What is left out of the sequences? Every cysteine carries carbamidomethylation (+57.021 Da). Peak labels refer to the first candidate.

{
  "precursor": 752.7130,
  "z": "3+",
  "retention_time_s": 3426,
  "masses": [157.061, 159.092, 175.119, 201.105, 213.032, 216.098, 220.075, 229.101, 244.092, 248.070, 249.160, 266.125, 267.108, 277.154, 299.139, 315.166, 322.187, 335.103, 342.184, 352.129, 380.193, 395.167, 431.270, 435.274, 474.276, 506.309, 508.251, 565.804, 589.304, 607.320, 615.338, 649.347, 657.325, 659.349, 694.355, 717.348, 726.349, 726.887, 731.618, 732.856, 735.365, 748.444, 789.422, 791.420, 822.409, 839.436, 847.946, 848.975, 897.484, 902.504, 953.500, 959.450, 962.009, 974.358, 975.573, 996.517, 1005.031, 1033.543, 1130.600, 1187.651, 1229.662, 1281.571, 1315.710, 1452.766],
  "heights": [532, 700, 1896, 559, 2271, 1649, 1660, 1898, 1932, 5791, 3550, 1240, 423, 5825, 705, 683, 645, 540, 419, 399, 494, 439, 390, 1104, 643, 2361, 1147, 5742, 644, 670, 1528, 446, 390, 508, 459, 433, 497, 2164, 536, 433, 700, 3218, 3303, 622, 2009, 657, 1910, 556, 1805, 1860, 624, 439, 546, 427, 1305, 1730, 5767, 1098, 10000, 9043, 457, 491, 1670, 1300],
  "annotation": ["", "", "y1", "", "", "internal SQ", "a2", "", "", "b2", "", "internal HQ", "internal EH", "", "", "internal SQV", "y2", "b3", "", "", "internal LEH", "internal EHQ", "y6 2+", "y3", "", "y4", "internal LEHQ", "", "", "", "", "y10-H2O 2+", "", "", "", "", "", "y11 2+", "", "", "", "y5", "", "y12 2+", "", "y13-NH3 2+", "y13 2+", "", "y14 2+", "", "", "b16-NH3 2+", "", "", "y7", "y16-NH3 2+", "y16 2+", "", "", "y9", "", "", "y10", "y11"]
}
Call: SCSQVLEHQPDNIK[+114.0429]ALFR
Confidence in the match: 99%
Lower-ranked matches: none
Formula: C96H154N30O31S; Precursor mass error: +2.4 ppm; Matched intensity: 50%; Bonds covered: 15 of 17; Protein's organism: Mus musculus; Measured neutral mass: 2255.117 Da

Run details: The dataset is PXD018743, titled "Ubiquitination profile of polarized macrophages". Derived from Mus musculus. Protease used: trypsin. Which instrument and fragmentation? Q Exactive and HCD.